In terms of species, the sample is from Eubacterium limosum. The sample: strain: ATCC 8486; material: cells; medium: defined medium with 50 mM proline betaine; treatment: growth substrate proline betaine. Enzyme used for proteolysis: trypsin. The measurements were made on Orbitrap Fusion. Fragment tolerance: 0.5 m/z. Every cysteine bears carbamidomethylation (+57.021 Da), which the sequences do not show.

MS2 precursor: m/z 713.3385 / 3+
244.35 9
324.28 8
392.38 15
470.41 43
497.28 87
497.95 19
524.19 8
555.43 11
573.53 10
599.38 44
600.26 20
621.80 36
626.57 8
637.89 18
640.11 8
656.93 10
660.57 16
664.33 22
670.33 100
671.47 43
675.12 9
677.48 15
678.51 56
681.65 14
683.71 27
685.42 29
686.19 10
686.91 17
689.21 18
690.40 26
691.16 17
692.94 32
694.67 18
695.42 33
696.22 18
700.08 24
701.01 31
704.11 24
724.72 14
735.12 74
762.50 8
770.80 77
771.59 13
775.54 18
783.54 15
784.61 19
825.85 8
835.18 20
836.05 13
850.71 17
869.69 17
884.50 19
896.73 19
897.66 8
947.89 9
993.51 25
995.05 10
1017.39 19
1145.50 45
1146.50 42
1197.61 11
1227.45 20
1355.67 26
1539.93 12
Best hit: APEEEETTEEPILAEPEPK - 99%
Mods: none
Monoisotopic mass: 2136.9950 Da
Mass error: -0.6 ppm
Matched intensity: 55%
Bonds covered: 9 of 18
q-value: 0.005
Measured neutral mass: 2136.994 Da
Stretches of unproven order: A1-E6, P16-E17, P18-K19
Annotation:
y2: 244.35
y7++: 392.38
y4: 470.41
y9++: 497.28
b10++: 573.53
y5: 599.38
y5 isotope: 600.26
b11++: 621.80
y11++: 626.57
y6: 670.33
y6 isotope: 671.47
b12++: 678.51
b6: 685.42
b13++: 735.12
b14++: 770.80
y7: 783.54
b15-H2O++: 825.85
b15++: 835.18
y8: 896.73
y8 isotope: 897.66
b17++: 947.89
y9: 993.51
b10: 1145.50
b12: 1355.67
b14: 1539.93